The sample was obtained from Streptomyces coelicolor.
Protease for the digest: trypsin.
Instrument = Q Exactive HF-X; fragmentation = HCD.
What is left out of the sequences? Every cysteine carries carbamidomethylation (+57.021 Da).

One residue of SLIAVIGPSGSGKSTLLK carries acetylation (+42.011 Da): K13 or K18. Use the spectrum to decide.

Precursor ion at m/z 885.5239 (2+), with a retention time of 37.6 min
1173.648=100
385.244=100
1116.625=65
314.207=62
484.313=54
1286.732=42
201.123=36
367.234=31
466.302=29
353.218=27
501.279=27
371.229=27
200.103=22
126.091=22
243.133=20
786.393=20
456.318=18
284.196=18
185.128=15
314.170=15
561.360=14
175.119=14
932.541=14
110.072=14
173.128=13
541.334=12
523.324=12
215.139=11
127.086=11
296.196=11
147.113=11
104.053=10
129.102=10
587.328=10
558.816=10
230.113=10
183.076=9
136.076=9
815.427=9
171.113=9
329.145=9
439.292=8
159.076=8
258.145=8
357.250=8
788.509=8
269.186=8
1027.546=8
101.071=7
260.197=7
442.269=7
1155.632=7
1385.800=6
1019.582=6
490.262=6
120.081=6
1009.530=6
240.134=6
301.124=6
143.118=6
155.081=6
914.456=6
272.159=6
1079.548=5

The answer is K13, corresponding to SLIAVIGPSGSGK(ac)STLLK. The ions y1 at 147.113, y2 at 260.197 and y5 at 561.360 fit K13 and not K18.

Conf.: 0.99
Ion assignments: 147.113 -> y1, 260.197 -> y2, 561.360 -> y5, 932.541 -> y9, 1019.582 -> y10, 1116.625 -> y11, 558.816 -> y11++, 1173.648 -> y12, 587.328 -> y12++, 1286.732 -> y13, 1385.800 -> y14, 201.123 -> b2, 314.207 -> b3, 385.244 -> b4, 484.313 -> b5, 129.102 -> y1-H2O, 456.318 -> y4-H2O, 1155.632 -> y12-H2O, 296.196 -> b3-H2O, 367.234 -> b4-H2O, 466.302 -> b5-H2O, 173.128 -> a2, 357.250 -> a4, 127.086 -> internal GP-CO, 155.081 -> internal GP, 171.113 -> internal AV, 185.128 -> internal IA, 215.139 -> internal TL, 240.134 -> internal K(ac)S-H2O, 258.145 -> internal K(ac)S, 284.196 -> internal IAV, 329.145 -> internal PSGS, 126.091 -> imm. K(ac)-NH3, 143.118 -> imm. K(ac)